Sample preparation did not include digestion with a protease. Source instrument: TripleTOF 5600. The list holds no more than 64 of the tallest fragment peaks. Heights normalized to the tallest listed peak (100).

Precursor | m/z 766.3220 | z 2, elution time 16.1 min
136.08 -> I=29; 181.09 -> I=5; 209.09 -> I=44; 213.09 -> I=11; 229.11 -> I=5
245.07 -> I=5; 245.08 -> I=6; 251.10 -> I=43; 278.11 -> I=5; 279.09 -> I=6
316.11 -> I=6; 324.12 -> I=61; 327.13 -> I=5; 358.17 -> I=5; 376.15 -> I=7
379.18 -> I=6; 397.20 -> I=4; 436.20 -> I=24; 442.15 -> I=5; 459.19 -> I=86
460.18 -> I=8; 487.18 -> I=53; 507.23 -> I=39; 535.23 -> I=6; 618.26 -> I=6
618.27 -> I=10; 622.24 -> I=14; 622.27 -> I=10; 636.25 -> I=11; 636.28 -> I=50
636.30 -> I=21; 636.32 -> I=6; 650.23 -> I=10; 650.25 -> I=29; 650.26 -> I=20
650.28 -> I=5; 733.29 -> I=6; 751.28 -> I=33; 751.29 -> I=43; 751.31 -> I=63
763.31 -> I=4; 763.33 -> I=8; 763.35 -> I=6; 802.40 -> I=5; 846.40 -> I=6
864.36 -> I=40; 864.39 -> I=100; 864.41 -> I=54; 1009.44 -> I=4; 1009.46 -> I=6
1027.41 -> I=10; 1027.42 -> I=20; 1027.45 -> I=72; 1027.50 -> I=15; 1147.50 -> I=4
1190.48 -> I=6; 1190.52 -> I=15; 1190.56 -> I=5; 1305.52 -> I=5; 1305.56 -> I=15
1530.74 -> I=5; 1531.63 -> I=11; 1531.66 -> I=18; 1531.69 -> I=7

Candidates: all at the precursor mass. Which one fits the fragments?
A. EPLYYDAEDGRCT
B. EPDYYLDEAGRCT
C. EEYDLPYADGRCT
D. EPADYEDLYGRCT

Answer: B

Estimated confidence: 99%
Peak annotations: y3+ (379.18), y4+ (436.20), y5+ (507.23), y6+ (636.28), y7+ (751.31), y7++ (376.15), y8+ (864.39), y9+ (1027.45), y10+ (1190.52), y11+ (1305.56), y6-H2O+ (618.27), y7-H2O+ (733.29), y9-H2O+ (1009.44), b2-H2O+ (209.09), b3-H2O+ (324.12), b4-H2O+ (487.18), b5-H2O+ (650.25), b6-H2O+ (763.33), internal-DEA (316.11), internal-LDE (358.17), Imm-Y (136.08)